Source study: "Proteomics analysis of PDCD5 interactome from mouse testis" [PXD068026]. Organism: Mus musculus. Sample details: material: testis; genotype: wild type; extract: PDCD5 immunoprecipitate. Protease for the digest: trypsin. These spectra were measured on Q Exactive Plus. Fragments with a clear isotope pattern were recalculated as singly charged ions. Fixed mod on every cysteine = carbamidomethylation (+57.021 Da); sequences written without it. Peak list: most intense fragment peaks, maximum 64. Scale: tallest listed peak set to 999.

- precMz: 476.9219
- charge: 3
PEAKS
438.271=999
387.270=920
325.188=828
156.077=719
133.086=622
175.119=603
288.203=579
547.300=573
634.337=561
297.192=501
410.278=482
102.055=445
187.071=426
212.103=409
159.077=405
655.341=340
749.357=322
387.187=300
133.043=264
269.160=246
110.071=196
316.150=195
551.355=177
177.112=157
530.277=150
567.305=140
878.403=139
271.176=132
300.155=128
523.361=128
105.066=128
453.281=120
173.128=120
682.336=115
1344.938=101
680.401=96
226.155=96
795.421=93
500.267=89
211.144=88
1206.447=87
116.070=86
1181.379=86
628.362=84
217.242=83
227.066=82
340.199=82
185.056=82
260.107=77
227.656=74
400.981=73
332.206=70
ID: IPGGIIEDSCVLR, near certain
PTMs: only the fixed ones; Chemical formula: C61H105N17O20S; Calculated mass: 1427.7443 Da; Precursor mass error: -0.3 ppm; Intensity explained: 61%; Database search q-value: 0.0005; Taxon: Mus musculus; Neutral mass: 1427.744 Da
Fragment matches: 102.055 = immonium E; 133.043 = immonium C(cam); 175.119 = y1; 211.144 = b2; 212.103 = internal PGG; 260.107 = internal CV; 271.176 = y2-NH3; 288.203 = y2; 297.192 = a4; 325.188 = b4; 387.270 = y3; 410.278 = a5; 438.271 = b5; 523.361 = a6; 530.277 = y4-NH3; 547.300 = y4; 551.355 = b6; 634.337 = y5; 680.401 = b7; 749.357 = y6; 795.421 = b8; 878.403 = y7